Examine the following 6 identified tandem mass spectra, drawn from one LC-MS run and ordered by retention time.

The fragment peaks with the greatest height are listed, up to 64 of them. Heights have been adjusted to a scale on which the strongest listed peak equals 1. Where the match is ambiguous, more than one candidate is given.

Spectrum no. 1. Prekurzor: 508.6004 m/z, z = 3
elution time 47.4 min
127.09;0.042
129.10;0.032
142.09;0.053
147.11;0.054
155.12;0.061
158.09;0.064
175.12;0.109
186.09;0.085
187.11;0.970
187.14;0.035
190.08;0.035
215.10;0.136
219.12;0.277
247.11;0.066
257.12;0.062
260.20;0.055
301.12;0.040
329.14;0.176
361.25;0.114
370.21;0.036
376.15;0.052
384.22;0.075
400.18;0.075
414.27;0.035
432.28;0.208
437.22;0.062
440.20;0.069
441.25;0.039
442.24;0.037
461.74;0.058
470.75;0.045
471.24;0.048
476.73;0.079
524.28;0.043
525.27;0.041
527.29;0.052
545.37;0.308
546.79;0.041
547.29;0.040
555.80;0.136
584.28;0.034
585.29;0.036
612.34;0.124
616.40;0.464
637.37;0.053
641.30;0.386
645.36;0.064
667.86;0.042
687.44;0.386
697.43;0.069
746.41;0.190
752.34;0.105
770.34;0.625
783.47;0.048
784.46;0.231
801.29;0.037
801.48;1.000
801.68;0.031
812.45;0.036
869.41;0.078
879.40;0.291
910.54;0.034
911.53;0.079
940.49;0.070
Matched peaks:
175.12: y1+
645.36: y5+
746.41: y6+
442.24: y7++
940.49: y8+
470.75: y8++
527.29: y9++
555.80: y10++
612.34: y11++
301.12: b3+
158.09: y1-NH3+
461.74: y8-H2O++
546.79: y10-H2O++
547.29: y10-NH3++
667.86: y12-NH3++
Likeliest peptide: DGQLGLGHTEEVLR
P(correct): 0.90
Mods: none
Bonds covered: 8 of 13
Observed mass: 1522.779 Da

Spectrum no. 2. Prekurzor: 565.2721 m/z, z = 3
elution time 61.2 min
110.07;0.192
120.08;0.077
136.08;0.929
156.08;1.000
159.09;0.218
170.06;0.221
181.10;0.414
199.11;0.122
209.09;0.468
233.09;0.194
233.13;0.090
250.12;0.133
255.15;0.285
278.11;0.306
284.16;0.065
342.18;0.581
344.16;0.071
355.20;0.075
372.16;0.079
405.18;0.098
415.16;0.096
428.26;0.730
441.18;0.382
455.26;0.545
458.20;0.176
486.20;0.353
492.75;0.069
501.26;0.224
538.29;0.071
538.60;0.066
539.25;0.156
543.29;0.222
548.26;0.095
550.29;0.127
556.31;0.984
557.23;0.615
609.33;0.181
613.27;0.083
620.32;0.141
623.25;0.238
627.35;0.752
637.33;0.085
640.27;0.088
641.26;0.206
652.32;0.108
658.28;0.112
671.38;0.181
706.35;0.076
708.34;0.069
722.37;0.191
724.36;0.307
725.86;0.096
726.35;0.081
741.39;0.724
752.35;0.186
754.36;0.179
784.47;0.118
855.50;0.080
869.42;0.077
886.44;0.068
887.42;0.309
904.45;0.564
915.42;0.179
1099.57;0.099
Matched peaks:
428.26: y4+
543.29: y5+
671.38: y6+
784.47: y7+
855.50: y8+
1099.57: y10+
550.29: y10++
652.32: y12++
725.86: y13++
754.36: y14++
620.32: y12-CH4SO++
722.37: y14-CH4SO++
120.08: F immonium
159.09: W immonium
Likeliest peptide: WGFGM[Oxidation]DEALKDPVGR
P(correct): 0.90
Mods: oxidation on M5
Bonds covered: 9 of 14
Observed mass: 1692.794 Da

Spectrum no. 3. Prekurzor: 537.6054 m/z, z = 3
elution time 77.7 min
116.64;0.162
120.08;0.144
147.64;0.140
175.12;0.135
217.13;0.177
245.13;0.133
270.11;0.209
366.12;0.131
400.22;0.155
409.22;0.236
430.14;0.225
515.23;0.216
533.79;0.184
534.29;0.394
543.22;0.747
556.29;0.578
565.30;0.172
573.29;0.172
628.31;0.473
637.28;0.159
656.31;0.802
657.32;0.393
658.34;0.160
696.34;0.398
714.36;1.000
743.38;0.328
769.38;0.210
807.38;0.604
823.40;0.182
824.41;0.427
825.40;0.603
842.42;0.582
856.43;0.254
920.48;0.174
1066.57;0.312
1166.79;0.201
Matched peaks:
175.12: y1+
409.22: y3+
556.29: y4+
714.36: y6+
842.42: y7+
543.22: b5+
656.31: b6+
696.34: y6-H2O+
824.41: y7-H2O+
515.23: a5+
628.31: a6+
400.22: internal-LQGT
430.14: internal-PDGC[Carbamidomethyl]
120.08: F immonium
Likeliest peptide: LPDGC[Carbamidomethyl]LLQGTFYAR
P(correct): 0.99
Mods: carbamidomethylation on C5
Bonds covered: 7 of 13
Observed mass: 1609.794 Da

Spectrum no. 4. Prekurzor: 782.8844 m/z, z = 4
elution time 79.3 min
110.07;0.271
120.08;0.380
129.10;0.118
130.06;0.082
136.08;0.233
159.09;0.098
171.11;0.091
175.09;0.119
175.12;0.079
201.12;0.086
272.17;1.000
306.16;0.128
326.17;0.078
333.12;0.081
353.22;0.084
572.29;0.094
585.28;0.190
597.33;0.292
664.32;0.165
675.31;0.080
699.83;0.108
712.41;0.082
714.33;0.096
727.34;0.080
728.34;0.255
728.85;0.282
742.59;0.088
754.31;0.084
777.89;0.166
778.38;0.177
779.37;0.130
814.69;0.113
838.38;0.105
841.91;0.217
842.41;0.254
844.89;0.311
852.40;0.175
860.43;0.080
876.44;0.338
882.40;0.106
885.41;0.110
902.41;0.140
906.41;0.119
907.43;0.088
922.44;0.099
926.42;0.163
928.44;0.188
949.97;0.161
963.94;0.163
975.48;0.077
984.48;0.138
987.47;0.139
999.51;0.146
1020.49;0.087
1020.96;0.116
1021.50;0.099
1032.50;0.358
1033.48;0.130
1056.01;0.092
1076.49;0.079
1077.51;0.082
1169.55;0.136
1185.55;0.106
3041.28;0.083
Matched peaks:
175.12: y1+
272.17: y2+
597.33: y5+
984.48: y9+
876.44: b15++
949.97: b16++
999.51: b17++
778.38: precursor-H2O++++
326.17: internal-PLD
120.08: F immonium
159.09: W immonium
Likeliest peptide: DKPVQIRPWNLSDSDFVM[Oxidation]DGSQPLDPR
P(correct): 0.90
Mods: oxidation on M18
Bonds covered: 7 of 26
Observed mass: 3127.508 Da

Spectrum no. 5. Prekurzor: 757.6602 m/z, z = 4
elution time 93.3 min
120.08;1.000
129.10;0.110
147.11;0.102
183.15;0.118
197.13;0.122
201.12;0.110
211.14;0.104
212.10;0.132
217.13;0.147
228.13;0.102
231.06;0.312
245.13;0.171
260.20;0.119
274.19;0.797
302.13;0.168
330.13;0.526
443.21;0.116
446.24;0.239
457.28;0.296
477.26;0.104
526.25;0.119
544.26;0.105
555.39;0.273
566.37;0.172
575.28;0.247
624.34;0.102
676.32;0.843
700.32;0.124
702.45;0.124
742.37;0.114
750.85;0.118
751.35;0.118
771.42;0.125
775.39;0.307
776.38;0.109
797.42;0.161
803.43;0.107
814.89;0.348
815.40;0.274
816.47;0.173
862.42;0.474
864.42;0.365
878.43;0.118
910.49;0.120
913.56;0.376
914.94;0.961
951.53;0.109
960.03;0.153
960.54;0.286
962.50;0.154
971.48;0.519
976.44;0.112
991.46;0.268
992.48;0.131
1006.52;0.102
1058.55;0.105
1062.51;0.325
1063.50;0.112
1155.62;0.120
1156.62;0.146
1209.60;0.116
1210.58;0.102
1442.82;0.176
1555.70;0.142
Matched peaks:
147.11: y1+
260.20: y2+
555.39: y5+
702.45: y6+
913.56: y8+
1442.82: y13+
960.03: y17++
245.13: b2+
457.28: b4+
962.50: b8+
129.10: y1-H2O+
951.53: y17-NH3++
797.42: b7-H2O+
217.13: a2+
477.26: internal-PNHK
120.08: F immonium
960.54: y17++ M+1
Likeliest peptide: FPLVEQTFFPNHKPM[Oxidation]LTAPNFPVVIK
P(correct): 0.90
Mods: oxidation on M15
Bonds covered: 10 of 25
Observed mass: 3026.612 Da

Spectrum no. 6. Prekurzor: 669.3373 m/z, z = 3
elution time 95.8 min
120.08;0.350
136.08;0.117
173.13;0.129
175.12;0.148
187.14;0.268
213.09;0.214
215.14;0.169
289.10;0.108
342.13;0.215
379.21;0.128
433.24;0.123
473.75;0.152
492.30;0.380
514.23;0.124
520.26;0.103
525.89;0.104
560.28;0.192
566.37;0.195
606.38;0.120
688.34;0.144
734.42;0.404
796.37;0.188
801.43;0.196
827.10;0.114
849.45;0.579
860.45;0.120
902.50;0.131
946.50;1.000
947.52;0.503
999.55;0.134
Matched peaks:
175.12: y1+
379.21: y3+
492.30: y4+
734.42: y6+
849.45: y7+
946.50: y8+
473.75: y8++
215.14: b2+
187.14: a2+
213.09: internal-PD
289.10: internal-C[Carbamidomethyl]Q
342.13: internal-PDE
120.08: F immonium
Likeliest peptide: TIVC[Carbamidomethyl]QESELPDELLFGR
P(correct): 0.90
Mods: carbamidomethylation on C4
Bonds covered: 7 of 16
Observed mass: 2004.990 Da

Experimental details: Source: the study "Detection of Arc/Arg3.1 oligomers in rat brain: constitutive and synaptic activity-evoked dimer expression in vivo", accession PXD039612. The biological source of the sample is Rattus norvegicus. Cleavage enzyme: trypsin. Run on Orbitrap Exploris 480, fragmented with HCD.